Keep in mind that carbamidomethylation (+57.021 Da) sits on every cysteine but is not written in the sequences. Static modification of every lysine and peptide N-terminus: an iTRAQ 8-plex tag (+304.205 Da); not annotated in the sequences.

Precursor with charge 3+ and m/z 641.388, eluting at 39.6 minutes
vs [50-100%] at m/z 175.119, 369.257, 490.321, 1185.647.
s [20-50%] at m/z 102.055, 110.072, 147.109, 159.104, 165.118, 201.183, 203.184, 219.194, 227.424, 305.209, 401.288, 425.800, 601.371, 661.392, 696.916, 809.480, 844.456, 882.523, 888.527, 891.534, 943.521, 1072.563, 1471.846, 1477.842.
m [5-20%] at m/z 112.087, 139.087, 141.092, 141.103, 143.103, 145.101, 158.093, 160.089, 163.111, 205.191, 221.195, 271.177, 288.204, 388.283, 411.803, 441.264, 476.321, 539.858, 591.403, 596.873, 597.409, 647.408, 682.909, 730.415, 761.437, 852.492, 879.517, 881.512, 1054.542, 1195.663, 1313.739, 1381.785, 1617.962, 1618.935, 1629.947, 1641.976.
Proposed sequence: KLEVNEAELLR, probability 0.99
Molecular formula: C71[13C]14H148N22[15N]2O25
Calculated mass: 1921.1458 Da
Share of listed intensity explained: 51%
Neutral mass: 1921.142 Da
Order not fixed by the main ion series: none
Assignments:
- 102.055: immonium E
- 112.087: immonium R-NH3
- 158.093: y1-NH3
- 175.119: y1
- 271.177: y2-NH3
- 288.204: y2
- 369.257: b1^2
- 401.288: y3
- 425.800: b2^2
- 490.321: b3^2
- 539.858: b4^2
- 596.873: b5^2
- 601.371: y5
- 661.392: b6^2
- 696.916: b7^2
- 730.415: y6
- 761.437: b8^2
- 809.480: b9-NH3^2
- 844.456: y7
- 943.521: y8
- 1054.542: y9-H2O
- 1072.563: y9
- 1185.647: y10
- 1617.962: b9-NH3

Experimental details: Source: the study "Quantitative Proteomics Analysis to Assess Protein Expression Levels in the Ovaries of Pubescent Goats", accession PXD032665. Taxon: Capra hircus. Sample conditions: strain: Anhui white goat; material: ovary; itraq mix: prepubertal and pubertal ovaries. Cleavage enzyme: trypsin. Note that the instrument was Q Exactive HF.